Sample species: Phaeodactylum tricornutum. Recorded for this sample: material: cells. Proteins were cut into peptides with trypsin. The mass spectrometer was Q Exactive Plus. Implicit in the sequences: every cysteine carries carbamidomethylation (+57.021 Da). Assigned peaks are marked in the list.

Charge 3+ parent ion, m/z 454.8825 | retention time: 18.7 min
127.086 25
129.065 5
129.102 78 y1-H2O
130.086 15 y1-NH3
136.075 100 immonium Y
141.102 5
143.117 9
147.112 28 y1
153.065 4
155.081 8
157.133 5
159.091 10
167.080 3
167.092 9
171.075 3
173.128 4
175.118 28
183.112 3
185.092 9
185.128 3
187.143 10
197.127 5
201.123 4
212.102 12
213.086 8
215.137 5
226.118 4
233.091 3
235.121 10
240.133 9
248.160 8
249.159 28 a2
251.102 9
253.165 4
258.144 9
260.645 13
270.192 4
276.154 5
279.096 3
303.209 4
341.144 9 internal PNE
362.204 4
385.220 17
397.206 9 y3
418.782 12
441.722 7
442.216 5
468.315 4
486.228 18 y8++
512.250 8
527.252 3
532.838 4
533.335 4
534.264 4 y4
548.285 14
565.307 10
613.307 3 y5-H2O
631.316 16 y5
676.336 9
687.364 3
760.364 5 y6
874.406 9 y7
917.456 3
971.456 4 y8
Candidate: LYDPNEPHSYK [confident, 99%]
Modified residues: none
Elemental formula: C62H87N15O20
Error: +0.4 ppm
Bond coverage: 7 of 10
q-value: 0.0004
Protein: SNF2 N-terminal domain-containing protein (PTTT1_LOCUS52016, A0A8J9T715)
Protein positions: 12-22
Precursor neutral mass: 1361.626 Da
Order not fixed by the main ion series: L1-D3, S9-Y10